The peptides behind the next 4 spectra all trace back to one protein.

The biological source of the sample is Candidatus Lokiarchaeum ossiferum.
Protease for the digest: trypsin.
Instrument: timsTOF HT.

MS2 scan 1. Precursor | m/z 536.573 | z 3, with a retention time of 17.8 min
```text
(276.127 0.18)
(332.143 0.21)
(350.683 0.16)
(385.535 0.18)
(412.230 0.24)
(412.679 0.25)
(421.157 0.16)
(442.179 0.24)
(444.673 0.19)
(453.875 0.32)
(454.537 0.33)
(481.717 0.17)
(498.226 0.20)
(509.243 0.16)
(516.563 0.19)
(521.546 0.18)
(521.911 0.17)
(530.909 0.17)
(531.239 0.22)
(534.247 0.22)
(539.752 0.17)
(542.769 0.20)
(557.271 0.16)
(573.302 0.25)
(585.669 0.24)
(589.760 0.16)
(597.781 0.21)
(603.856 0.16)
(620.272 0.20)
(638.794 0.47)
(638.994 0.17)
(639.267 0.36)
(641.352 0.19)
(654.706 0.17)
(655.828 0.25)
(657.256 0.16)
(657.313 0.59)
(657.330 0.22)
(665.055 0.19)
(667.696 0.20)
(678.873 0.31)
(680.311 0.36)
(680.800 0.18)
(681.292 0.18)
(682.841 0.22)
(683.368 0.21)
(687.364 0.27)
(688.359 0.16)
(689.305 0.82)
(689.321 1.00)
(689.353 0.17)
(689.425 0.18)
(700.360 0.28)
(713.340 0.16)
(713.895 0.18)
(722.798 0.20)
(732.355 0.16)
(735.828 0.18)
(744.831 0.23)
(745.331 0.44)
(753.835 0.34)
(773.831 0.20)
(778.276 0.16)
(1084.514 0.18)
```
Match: TETQAM[+15.9949]NEFQHQK - 98%
Assignments: 689.321 y11^2+, 657.313 y11-CH4SO^2+, 638.794 y10^2+, 745.331 y12-NH3^2+, 680.311 y11-H2O^2+, 753.835 y12^2+, 687.364 y5, 412.230 y3, 744.831 y12-H2O^2+, 531.239 b5, 332.143 b3, 722.798 b12-NH3^2+, 680.800 y11-NH3^2+, 1084.514 y9-CH4SO, 530.909 prec-NH3^3+

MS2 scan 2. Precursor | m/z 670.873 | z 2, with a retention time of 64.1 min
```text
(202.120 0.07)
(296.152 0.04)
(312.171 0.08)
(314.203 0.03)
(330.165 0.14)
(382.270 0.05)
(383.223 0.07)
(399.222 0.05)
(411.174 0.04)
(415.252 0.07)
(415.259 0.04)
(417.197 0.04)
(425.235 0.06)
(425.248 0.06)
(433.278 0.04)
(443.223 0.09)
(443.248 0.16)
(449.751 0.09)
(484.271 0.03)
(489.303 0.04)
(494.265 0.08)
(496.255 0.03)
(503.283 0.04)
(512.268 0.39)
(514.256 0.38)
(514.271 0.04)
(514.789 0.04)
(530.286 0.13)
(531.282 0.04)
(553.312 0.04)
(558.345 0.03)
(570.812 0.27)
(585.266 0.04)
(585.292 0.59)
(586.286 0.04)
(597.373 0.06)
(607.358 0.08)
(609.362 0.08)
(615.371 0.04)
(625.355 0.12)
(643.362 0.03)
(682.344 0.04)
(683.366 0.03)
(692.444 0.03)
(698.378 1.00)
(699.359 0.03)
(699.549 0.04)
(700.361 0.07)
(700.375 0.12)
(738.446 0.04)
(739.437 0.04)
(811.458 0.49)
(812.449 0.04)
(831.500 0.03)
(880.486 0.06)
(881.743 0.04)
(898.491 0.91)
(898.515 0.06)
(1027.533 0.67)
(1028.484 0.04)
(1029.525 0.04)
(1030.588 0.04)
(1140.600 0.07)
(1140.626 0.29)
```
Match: SLLESIIAAMHR - 99%
Assignments: 698.378 y6, 898.491 y8, 1027.533 y9, 585.292 y5, 811.458 y7, 512.268 b5-H2O, 514.256 y4, 1140.626 y10, 570.812 y10^2+, 443.248 b4, 330.165 int. LES, 530.286 b5, 625.355 b6-H2O, 443.223 y3, 449.751 y8^2+, 415.252 a4, 425.235 b4-H2O, 880.486 y8-H2O, 898.515 b9, 514.271 y9^2+, 738.446 b7-H2O, 615.371 a6, 643.362 b6, 314.203 b3

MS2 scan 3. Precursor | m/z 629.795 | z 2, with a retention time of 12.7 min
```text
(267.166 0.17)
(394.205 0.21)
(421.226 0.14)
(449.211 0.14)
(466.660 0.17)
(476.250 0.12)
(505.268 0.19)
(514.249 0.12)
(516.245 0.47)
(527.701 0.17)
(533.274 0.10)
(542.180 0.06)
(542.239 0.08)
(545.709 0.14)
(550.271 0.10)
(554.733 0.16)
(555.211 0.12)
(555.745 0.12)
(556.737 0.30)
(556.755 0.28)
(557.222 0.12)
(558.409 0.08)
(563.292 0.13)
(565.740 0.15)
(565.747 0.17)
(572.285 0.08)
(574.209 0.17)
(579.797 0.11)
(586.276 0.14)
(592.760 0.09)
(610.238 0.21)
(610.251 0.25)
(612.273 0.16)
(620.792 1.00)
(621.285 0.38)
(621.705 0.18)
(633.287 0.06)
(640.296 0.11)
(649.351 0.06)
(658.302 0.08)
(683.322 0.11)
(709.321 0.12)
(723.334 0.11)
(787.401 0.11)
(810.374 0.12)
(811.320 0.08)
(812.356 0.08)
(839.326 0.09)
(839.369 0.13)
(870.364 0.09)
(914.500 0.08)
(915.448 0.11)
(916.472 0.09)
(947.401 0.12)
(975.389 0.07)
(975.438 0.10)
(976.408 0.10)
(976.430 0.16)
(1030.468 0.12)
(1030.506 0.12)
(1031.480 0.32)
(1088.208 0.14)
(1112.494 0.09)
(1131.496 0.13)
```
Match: DLDEHVEHHK - 99%
Assignments: 620.792 prec-H2O^2+, 621.285 prec-NH3^2+, 556.737 b9^2+, 610.251 b5, 421.226 y3, 709.321 b6, 1030.468 y8, 915.448 y7, 975.438 b8, 550.271 y4, 1112.494 b9, 572.285 y9^2+, 649.351 y5

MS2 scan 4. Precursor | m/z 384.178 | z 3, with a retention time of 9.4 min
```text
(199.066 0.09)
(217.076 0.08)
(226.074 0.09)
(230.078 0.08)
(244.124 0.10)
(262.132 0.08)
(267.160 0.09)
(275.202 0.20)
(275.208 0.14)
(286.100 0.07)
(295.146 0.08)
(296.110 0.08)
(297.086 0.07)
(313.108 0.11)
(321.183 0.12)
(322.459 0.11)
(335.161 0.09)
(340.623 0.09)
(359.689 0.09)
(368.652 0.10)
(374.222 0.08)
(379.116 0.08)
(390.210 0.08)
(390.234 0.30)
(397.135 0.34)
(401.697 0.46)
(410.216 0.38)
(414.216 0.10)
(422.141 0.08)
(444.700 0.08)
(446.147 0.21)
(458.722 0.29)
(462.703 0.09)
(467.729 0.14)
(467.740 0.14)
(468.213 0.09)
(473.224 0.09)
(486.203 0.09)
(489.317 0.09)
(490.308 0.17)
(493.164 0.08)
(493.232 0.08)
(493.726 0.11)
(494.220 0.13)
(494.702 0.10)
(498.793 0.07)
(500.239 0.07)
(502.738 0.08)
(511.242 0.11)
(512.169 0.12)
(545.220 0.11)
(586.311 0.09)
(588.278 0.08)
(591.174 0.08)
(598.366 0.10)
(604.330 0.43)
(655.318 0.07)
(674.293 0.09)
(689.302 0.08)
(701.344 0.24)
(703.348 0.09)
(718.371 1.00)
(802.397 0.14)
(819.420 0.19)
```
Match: ESDTNDVDKK - 99%
Assignments: 718.371 y6, 401.697 y7-NH3^2+, 604.330 y5, 410.216 y7^2+, 390.234 y3, 458.722 y8-H2O^2+, 701.344 y6-NH3, 819.420 y7, 802.397 y7-NH3, 275.208 y2, 467.729 y8^2+, 511.242 y9^2+, 359.689 y6^2+, 230.078 int. ND

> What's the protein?
Transcription regulator TrmB N-terminal domain-containing protein (NEF87_001274, A0ABY6HQY6).

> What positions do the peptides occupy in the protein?
ESDTNDVDKK (137-146), DLDEHVEHHK (375-384), TETQAMNEFQHQK (758-770), SLLESIIAAMHR (921-932).

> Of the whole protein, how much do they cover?
Coverage 4% (45/1050 residues).